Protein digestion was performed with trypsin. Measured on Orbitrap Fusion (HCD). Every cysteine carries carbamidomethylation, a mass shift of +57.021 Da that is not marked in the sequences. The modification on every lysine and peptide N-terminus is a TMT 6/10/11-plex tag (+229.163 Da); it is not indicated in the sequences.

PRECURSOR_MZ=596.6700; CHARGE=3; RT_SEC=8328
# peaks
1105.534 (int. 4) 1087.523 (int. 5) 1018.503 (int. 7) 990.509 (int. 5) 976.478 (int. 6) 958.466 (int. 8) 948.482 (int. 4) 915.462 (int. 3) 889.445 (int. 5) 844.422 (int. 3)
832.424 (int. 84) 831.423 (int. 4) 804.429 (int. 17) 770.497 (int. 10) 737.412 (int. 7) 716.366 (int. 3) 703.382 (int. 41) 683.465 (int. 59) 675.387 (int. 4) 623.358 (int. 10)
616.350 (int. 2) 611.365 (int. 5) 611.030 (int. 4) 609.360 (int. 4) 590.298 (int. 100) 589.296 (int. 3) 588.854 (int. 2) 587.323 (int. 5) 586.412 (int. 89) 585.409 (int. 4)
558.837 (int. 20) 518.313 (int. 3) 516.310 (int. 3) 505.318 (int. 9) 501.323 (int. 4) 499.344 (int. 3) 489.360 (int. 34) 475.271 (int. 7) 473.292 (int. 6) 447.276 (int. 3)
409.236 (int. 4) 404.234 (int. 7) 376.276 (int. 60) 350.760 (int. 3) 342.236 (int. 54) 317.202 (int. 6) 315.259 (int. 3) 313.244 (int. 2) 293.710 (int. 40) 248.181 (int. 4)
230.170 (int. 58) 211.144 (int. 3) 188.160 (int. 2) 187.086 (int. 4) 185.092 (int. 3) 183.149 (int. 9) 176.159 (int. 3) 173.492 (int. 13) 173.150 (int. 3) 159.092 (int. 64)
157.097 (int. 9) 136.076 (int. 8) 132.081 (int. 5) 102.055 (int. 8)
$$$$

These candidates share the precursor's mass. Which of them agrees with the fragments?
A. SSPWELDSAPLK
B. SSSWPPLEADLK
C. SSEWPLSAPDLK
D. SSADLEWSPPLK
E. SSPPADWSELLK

D
Matched b and y ions stand at 6 for A, 4 for B, 4 for C, 15 for D and 4 for E.

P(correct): 99%
Ions assigned: E immonium (102.055), internal-SP-CO (157.097), W immonium (159.092), internal-PL-CO (183.149), internal-SP (185.092), internal-PL (211.144), cleaved tag (230.170), y3++ (293.710), b1 (317.202), y4++ (342.236), y1 (376.276), b2 (404.234), a3 (447.276), b3 (475.271), y2 (489.360), y3 (586.412), b4 (590.298), a5 (675.387), y4 (683.465), b5 (703.382), y5 (770.497), a6 (804.429), b6 (832.424), a7 (990.509), b7 (1018.503), b8-H2O (1087.523), b8 (1105.534)